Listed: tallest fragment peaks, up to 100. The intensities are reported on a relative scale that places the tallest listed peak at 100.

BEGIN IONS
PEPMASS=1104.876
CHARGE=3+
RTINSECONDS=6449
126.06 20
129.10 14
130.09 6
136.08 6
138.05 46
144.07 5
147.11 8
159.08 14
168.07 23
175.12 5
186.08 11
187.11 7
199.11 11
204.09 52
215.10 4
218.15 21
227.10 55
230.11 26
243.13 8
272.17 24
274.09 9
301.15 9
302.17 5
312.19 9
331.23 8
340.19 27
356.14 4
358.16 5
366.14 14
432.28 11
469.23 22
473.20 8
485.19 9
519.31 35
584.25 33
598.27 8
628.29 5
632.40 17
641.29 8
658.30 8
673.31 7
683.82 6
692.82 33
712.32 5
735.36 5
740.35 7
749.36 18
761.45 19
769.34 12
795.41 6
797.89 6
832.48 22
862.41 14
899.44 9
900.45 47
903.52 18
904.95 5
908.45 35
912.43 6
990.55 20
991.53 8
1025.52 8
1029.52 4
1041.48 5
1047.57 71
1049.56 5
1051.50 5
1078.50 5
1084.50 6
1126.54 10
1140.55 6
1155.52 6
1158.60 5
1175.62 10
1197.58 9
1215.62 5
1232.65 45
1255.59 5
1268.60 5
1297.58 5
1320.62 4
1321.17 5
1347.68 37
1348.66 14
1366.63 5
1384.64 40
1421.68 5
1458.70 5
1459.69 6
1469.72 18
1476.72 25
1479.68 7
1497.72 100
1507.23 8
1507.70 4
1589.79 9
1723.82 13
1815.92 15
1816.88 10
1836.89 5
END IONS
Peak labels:
147.11: y1 +K
218.15: y2 +A
331.23: y3 +I
432.28: y4 +T
519.31: y5 +S
632.40: y6 +I
761.45: y7 +E
832.48: y8 +A
903.52: y9 +A
990.55: y10 +S
1047.57: y11 +G
1175.62: y12 +Q
1232.65: y13 +G
1347.68: y14 +N(deam)
1476.72: y15 +E
1589.79: y16 +I
795.41: y16²⁺
1815.92: y18 +PE
908.45: y18²⁺
1029.52: y20²⁺ +EL
159.08: b2 +TG
230.11: b3 +A
301.15: b4 +A
473.20: b6 +GD
673.31: b8 +SL
900.45: b10 +AR
1126.54: b12 +PE
1255.59: b13 +E
628.29: b13²⁺
1384.64: b14 +E
692.82: b14²⁺
1497.72: b15 +L
749.36: b15²⁺
797.89: b16²⁺ +P
1723.82: b17 +E
862.41: b17²⁺
1836.89: b18 +I
129.10: y1-H2O
130.09: y1-NH3
1158.60: y12-NH3
1215.62: y13-NH3
1458.70: y15-H2O
1459.69: y15-NH3
899.44: y18-H2O²⁺
1469.72: y28-NH3²⁺
1366.63: b14-H2O
683.82: b14-H2O²⁺
740.35: b15-H2O²⁺
199.11: PE-CO internal
227.10: PE internal
243.13: EL internal
302.17: IST internal
340.19: ELP internal
356.14: PEE internal
358.16: IEN(deam) internal
469.23: EELP internal
485.19: PEEE internal
584.25: PEIEN(deam) internal
598.27: PEEEL internal
Putative IDs:
1. TGAAGDSLARPEEELPEIEN(deam)GQGSAAEISTIAK | 99%
Chemical formula: C138H226N38O56; Backbone bonds with an ion: 27 of 32; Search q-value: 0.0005; Source protein: Protein phosphatase 1 regulatory subunit 29 (Elfn2, Q68FM6); Location: 507-539; Species: Mus musculus

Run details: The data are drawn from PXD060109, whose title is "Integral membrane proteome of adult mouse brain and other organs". The biological material was derived from Mus musculus. Recorded for this sample: genotype: wild type; material: forebrain; extract: integral membrane fraction (carbonate-extracted); time: adult. The protein sample was treated with trypsin for digestion.